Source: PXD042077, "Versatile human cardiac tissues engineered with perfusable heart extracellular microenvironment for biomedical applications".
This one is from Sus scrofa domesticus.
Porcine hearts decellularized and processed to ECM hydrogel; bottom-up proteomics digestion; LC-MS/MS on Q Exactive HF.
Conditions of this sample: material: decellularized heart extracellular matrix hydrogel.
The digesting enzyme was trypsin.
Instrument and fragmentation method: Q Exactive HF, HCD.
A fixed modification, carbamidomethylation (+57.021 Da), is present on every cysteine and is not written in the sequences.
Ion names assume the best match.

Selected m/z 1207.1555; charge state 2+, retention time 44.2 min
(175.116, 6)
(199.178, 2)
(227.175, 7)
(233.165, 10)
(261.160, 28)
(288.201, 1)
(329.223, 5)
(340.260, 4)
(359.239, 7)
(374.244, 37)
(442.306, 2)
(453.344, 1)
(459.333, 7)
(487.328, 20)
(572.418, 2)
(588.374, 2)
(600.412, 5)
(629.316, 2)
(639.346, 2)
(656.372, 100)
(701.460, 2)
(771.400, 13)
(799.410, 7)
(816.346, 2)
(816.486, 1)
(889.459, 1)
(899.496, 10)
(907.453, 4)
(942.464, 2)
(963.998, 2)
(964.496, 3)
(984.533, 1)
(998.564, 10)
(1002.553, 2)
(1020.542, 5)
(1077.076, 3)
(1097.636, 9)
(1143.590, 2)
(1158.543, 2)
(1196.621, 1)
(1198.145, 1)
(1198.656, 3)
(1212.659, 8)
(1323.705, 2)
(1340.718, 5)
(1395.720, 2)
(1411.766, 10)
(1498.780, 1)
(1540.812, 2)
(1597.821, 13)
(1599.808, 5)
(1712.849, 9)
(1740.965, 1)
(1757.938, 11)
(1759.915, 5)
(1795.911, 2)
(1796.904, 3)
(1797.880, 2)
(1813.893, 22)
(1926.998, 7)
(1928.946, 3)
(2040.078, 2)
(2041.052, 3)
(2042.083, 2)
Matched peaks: 175.116: y1 | 227.175: LI internal | 233.165: a2 | 261.160: b2 | 288.201: y2 | 340.260: LIL internal | 359.239: y3 | 374.244: b3 | 453.344: LILI internal | 459.333: a4 | 487.328: b4 | 572.418: a5 | 600.412: b5 | 639.346: y6-NH3 | 656.372: y6 | 701.460: b6 | 771.400: y7 | 799.410: y15^2+ | 816.486: b7 | 899.496: y8 | 907.453: y17^2+ | 963.998: y18^2+ | 964.496: y18^2+ M+1 | 984.533: b9-H2O | 998.564: y9 | 1002.553: b9 | 1020.542: y19^2+ | 1077.076: y20^2+ | 1097.636: y10 | 1198.145: prec-H2O^2+ | 1198.656: prec-H2O^2+ M+1 | 1212.659: y11 | 1340.718: y12 | 1411.766: y13 | 1540.812: y14 | 1597.821: y15 | 1712.849: y16 | 1757.938: b16 | 1813.893: y17 | 2040.078: y19
Possible sequences:
1. FLILITDGEAQDVVKDPAEALR - near certain, 99%
Mods: none
Calculated monoisotopic mass: 2412.2900 Da
Precursor mass error: +2.7 ppm
Explained intensity: 87%
Bonds covered: 18 of 21
Residues whose order the peaks leave open: F1-L2, P17-E19